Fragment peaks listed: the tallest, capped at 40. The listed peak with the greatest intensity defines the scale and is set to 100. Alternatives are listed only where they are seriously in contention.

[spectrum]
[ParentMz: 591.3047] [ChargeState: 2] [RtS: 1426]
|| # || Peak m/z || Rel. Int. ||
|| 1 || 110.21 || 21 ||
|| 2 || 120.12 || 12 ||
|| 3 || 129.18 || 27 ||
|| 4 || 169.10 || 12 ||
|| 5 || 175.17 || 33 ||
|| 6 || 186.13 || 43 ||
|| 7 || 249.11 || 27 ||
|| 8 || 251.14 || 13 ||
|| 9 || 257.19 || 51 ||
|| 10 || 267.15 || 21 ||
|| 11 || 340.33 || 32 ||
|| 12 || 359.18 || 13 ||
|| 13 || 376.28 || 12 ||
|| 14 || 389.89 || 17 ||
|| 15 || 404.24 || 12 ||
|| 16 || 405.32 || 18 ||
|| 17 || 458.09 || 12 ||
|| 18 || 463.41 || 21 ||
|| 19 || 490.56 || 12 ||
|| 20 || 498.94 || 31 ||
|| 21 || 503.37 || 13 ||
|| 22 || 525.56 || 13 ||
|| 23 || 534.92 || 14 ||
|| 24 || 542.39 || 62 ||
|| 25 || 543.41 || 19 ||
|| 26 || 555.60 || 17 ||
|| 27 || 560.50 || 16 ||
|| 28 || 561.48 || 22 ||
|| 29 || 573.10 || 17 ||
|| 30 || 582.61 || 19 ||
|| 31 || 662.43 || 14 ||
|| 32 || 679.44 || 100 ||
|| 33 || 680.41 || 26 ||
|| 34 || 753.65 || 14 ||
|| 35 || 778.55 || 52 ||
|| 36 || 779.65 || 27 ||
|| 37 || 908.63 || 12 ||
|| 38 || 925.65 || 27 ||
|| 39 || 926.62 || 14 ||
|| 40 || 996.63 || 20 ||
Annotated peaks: {"175.17": "y_1", "405.32": "y_3", "542.39": "y_4", "679.44": "y_5", "340.33": "y_5++", "778.55": "y_6", "389.89": "y_6++", "925.65": "y_7", "463.41": "y_7++", "996.63": "y_8", "498.94": "y_8++", "186.13": "b_2", "257.19": "b_3", "404.24": "b_4", "503.37": "b_5", "662.43": "y_5-NH3", "169.10": "b_2-NH3", "376.28": "a_4", "908.63": "b_8 or y_7-NH3", "582.61": "parent-H2O++", "110.21": "immonium H", "120.12": "immonium F", "543.41": "y_4 13C", "680.41": "y_5 13C", "779.65": "y_6 13C", "926.62": "y_7 13C"}
ID: ANAFVHHMVR
P(correct): 0.99
Other candidates: none
Mass error: +2.1 ppm | Intensity explained: 75% | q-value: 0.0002 | Neutral mass: 1180.595 Da

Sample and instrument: Digestion was done with trypsin. Acquisition details: instrument Orbitrap Fusion, fragmentation HCD. Fragments were measured at unit resolution, so match them within 0.5 m/z.